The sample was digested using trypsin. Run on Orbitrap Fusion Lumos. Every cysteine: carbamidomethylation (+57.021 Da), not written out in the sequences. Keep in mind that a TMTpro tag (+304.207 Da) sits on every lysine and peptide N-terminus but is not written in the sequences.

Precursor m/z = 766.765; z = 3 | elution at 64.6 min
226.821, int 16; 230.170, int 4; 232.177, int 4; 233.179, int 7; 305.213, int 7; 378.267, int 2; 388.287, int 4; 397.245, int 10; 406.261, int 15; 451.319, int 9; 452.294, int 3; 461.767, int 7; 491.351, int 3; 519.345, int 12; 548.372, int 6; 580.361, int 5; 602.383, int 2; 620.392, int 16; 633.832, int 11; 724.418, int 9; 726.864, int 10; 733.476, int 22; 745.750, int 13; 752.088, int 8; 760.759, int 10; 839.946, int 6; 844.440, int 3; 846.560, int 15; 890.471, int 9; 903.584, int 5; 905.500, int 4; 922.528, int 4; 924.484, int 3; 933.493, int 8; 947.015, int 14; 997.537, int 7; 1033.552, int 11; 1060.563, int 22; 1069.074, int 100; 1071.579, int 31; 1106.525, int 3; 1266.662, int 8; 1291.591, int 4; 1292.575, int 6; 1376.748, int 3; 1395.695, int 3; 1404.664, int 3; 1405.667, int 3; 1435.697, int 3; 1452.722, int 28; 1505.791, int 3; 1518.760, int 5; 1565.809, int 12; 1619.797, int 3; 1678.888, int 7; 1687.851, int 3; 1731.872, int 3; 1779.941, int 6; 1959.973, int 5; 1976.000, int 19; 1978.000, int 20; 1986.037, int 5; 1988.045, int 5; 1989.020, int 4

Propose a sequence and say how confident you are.
TLTLLGENTEEGREK
Certainty: 99%
Not ruled out: none in contention

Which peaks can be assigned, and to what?
intact tag 305.213
a1 378.267
y4++ 397.245
b1 406.261
y1 451.319
y5++ 461.767
a2 491.351
b2 519.345
y2 580.361
b3-H2O 602.383
b3 620.392
y8++ 633.832
y10++ 726.864
b4 733.476
precursor-H2O+++ 760.759
y12++ 839.946
b5 846.560
y13++ 890.471
b6 903.584
y5-NH3 905.500
y5 922.528
b14++ 924.484
y14++ 947.015
y6-H2O 1033.552
y8 1266.662
b10 1376.748
y9 1395.695
y10-NH3 1435.697
y10 1452.722
b11 1505.791
y11 1565.809
y12 1678.888
y13 1779.941